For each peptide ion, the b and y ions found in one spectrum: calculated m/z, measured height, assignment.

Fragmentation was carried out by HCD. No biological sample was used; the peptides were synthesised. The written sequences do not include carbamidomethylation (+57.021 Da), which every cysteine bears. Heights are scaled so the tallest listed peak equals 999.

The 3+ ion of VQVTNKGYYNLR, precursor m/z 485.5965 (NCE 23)
614.328   999 "y10^2",
228.134   250 "b2",
564.793   250 "y9^2",
678.357   200 "y11^2",
785.394   70 "y6",
514.270   40 "y8^2",
327.203   30 "b3",
402.246   20 "y3",
728.373   20 "y5",
457.248   10 "y7^2"

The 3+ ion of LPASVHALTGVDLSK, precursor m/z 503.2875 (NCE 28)
697.886   999 "y14^2",
649.359   517 "y13^2",
719.393   250 "y7",
338.692   196 "b7^2",
613.841   143 "y12^2",
618.346   125 "y6",
520.790   107 "y10^2",
832.477   107 "y8",
903.515   107 "y9",
347.229   89 "y3",
211.144   71 "b2",
234.145   71 "y2",
303.174   71 "b6^2",
147.113   54 "y1",
462.256   54 "y4",
581.317   54 "b12^2",
676.378   54 "b7",
1040.573   54 "y10",
570.325   36 "y11^2",
605.341   36 "b6",
395.235   18 "b8^2",
561.324   18 "y5"

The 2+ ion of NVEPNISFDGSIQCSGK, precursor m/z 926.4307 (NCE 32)
1185.521   999 "y11",
214.119   659 "b2",
951.420   639 "y9",
836.393   629 "y8",
1509.700   629 "y14",
1098.488   529 "y10",
343.161   430 "b3",
451.197   410 "y4",
755.354   310 "y14^2",
147.113   250 "y1",
579.255   240 "y5",
1298.604   220 "y12",
667.341   130 "b6",
1412.647   130 "y13",
291.166   110 "y3",
692.340   80 "y6",
779.372   80 "y7"